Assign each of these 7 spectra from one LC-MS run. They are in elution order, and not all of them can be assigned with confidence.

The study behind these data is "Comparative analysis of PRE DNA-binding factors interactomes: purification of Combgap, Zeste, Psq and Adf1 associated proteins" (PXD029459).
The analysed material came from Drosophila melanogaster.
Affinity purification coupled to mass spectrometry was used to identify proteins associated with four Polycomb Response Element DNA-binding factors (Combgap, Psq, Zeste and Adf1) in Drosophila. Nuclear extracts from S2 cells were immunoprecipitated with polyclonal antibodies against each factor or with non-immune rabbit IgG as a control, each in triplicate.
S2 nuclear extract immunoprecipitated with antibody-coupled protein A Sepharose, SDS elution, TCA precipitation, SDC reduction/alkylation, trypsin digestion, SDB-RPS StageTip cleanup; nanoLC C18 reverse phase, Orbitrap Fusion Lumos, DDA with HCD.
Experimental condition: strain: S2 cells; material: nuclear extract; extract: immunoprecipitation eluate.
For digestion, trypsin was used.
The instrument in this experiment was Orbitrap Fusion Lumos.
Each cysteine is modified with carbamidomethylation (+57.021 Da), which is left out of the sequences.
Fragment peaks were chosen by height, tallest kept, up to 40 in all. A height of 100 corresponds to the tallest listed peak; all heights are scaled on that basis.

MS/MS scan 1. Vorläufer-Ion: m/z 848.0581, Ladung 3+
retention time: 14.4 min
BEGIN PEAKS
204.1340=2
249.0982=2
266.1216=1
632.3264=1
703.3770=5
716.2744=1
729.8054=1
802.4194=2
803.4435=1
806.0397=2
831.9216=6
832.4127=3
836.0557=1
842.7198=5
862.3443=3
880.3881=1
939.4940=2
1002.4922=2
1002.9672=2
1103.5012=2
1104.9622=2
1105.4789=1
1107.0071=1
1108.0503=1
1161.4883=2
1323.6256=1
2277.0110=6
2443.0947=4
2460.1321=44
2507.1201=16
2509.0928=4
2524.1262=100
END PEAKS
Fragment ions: 204.1340 -> y(2), 632.3264 -> y(7), 703.3770 -> y(8), 939.4940 -> y(10), 831.9216 -> y(16)++, 1002.4922 -> y(19)++, 1103.5012 -> y(21)++, 2277.0110 -> y(22), 266.1216 -> b(2), 249.0982 -> b(2)-NH3, 716.2744 -> b(7)-NH3, 729.8054 -> b(13)-NH3++, 862.3443 -> b(15)-NH3++, 1104.9622 -> b(21)-NH3++, 1161.4883 -> b(22)-NH3++
Matches:
1) QHASN[+0.9840]GHM[+15.9949]PNQQQQHVAGGSNIGK - favoured
Observed mass: 2541.152 Da

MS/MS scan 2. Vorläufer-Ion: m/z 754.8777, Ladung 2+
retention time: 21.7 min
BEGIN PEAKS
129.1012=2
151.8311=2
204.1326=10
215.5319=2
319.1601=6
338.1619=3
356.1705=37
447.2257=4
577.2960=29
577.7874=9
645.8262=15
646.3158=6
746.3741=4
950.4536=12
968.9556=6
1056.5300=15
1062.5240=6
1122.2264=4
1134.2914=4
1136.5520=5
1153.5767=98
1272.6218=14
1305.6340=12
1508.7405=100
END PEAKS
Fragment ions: 204.1326 -> y(2), 319.1601 -> y(3), 447.2257 -> y(4), 1056.5300 -> y(10), 1153.5767 -> y(11), 577.2960 -> y(11)++, 645.8262 -> y(12)++, 356.1705 -> b(3), 1062.5240 -> b(10), 1305.6340 -> b(12), 129.1012 -> y(1)-H2O, 1136.5520 -> y(11)-NH3, 1272.6218 -> y(12)-H2O, 338.1619 -> b(3)-H2O, 746.3741 -> p-NH3++, 1508.7405 -> p
Matches:
1) FAHPPANVEVQN[+0.9840]GK - probable
Mods: deamidation on N12
Chemical formula: C67H101N19O21
Observed mass: 1507.741 Da

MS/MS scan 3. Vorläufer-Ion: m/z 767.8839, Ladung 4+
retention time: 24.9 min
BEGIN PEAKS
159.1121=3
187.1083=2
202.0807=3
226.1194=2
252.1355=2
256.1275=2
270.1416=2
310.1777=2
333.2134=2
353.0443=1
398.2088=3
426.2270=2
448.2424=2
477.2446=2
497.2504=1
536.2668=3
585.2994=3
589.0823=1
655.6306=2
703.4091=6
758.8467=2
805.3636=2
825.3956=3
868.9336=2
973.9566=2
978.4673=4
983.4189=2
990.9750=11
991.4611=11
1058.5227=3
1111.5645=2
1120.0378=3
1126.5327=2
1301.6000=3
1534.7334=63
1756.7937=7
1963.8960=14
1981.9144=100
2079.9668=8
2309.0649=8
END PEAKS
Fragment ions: 333.2134 -> y(3), 448.2424 -> y(4), 585.2994 -> y(5), 978.4673 -> y(8), 1756.7937 -> y(14), 1981.9144 -> y(16), 991.4611 -> y(16)++, 1120.0378 -> y(19)++, 1963.8960 -> y(16)-H2O, 270.1416 -> b(3)-H2O, 159.1121 -> int SV-CO, 187.1083 -> int SV, 226.1194 -> int PQ
Matches:
1) ISSVSVSVASAVPQQ[+0.9840]QQQQHHQQHDSVK - outside chance
2) ISSVSVSVASAVPQQQ[+0.9840]QQQHHQQHDSVK - outside chance
3) ISSVSVSVASAVPQ[+0.9840]QQQQQHHQQHDSVK - outside chance
4) ISSVSVSVASAVPQQQQQ[+0.9840]QHHQQHDSVK - outside chance
The peaks do not settle the modification site.
Observed mass: 3067.506 Da

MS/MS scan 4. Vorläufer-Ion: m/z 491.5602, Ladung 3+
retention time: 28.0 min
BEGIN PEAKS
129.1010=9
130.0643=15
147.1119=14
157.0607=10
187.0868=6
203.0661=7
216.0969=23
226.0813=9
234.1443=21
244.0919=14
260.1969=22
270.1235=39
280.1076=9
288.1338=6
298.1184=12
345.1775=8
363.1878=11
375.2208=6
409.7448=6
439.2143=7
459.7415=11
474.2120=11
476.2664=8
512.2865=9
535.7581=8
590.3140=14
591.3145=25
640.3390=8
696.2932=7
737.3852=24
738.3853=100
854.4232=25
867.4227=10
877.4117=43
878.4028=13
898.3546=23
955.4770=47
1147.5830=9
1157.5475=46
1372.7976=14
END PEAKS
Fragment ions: 147.1119 -> y(1), 260.1969 -> y(2), 375.2208 -> y(3), 512.2865 -> y(4), 640.3390 -> y(5), 854.4232 -> y(7), 955.4770 -> y(8), 535.7581 -> y(9)++, 1157.5475 -> y(10), 129.1010 -> y(1)-H2O, 298.1184 -> b(2)-H2O, 288.1338 -> a(2)
Matches:
1) EWSDTN[+0.9840]VQHDIK - probable
Mods: deamidation on N6
Chemical formula: C63H93N17O24
Observed mass: 1471.659 Da

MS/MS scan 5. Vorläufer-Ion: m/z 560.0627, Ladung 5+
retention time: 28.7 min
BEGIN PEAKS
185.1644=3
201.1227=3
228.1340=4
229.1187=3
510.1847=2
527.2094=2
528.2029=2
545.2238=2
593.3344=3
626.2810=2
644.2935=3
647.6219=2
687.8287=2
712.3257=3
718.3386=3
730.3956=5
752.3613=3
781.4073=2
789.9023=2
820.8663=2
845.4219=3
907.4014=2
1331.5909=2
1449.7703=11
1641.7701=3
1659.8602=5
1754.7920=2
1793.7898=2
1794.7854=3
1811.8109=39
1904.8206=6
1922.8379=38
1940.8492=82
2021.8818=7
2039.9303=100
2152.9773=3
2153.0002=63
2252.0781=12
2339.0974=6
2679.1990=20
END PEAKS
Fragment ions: 593.3344 -> y(5), 730.3956 -> y(6), 845.4219 -> y(7), 687.8287 -> y(11)++, 820.8663 -> y(13)++, 1754.7920 -> y(14), 1811.8109 -> y(15), 1940.8492 -> y(16), 647.6219 -> y(16)+++, 2039.9303 -> y(17), 2153.0002 -> y(18), 718.3386 -> y(18)+++, 2252.0781 -> y(19), 2339.0974 -> y(20), 229.1187 -> b(2), 545.2238 -> b(5), 644.2935 -> b(6), 1793.7898 -> y(15)-H2O, 1794.7854 -> y(15)-NH3, 1922.8379 -> y(16)-H2O, 2021.8818 -> y(17)-H2O, 2679.1990 -> y(23)-H2O, 527.2094 -> b(5)-H2O, 528.2029 -> b(5)-NH3, 626.2810 -> b(6)-H2O, 201.1227 -> a(2)
Matches:
1) VQ[+0.9840]DNSVLVEGNHEEREDDHGFITR - uncertain
2) VQDN[+0.9840]SVLVEGNHEEREDDHGFITR - uncertain
The peaks do not settle the modification site.
Observed mass: 2795.277 Da

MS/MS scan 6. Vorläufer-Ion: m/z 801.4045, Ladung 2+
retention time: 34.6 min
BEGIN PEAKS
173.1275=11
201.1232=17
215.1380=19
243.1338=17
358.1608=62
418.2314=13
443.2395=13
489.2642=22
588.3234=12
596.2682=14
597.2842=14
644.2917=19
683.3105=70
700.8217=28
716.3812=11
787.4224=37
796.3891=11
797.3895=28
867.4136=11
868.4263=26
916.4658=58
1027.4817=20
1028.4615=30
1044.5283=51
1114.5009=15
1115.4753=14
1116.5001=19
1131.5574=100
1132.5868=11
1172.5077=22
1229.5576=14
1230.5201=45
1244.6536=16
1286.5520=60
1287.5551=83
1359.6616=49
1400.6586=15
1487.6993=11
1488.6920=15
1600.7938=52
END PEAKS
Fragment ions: 418.2314 -> y(4), 489.2642 -> y(5), 588.3234 -> y(6), 716.3812 -> y(7), 787.4224 -> y(8), 916.4658 -> y(9), 1044.5283 -> y(10), 1131.5574 -> y(11), 1244.6536 -> y(12), 1359.6616 -> y(13), 1488.6920 -> y(14), 243.1338 -> b(2), 358.1608 -> b(3), 1027.4817 -> y(10)-NH3, 215.1380 -> a(2), 173.1275 -> int LS-CO, 201.1232 -> int LS
Matches:
1) IEDLSQQ[+0.9840]AQVAAAEK - secure
Mods: deamidation on Q7
Chemical formula: C67H112N18O27
Observed mass: 1600.794 Da

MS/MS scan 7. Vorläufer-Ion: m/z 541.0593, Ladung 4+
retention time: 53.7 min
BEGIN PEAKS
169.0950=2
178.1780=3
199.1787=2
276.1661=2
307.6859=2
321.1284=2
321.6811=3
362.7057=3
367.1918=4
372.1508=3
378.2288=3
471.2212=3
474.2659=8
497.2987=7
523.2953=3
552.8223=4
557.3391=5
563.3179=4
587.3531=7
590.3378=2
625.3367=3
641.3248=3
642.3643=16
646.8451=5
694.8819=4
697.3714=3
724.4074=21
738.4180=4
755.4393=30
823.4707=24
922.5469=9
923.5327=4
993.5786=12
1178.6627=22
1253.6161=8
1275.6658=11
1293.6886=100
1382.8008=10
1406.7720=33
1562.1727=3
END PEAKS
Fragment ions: 587.3531 -> y(5), 724.4074 -> y(6), 362.7057 -> y(6)++, 823.4707 -> y(7), 922.5469 -> y(8), 993.5786 -> y(9), 497.2987 -> y(9)++, 1178.6627 -> y(11), 1293.6886 -> y(12), 1406.7720 -> y(13), 276.1661 -> b(2), 474.2659 -> b(4), 642.3643 -> b(6), 321.6811 -> b(6)++, 755.4393 -> b(7), 378.2288 -> b(7)++, 563.3179 -> b(16)+++, 552.8223 -> y(10)-NH3++, 1275.6658 -> y(12)-H2O, 694.8819 -> y(13)-H2O++, 625.3367 -> b(6)-NH3, 738.4180 -> b(7)-NH3, 169.0950 -> int PA, 372.1508 -> int N[+0.9840]GQA
Matches:
1) FKPTPALLN[+0.9840]GQAVVHLGLER - probable
Mods: deamidation on N9
Chemical formula: C99H161N27O27
Observed mass: 2160.208 Da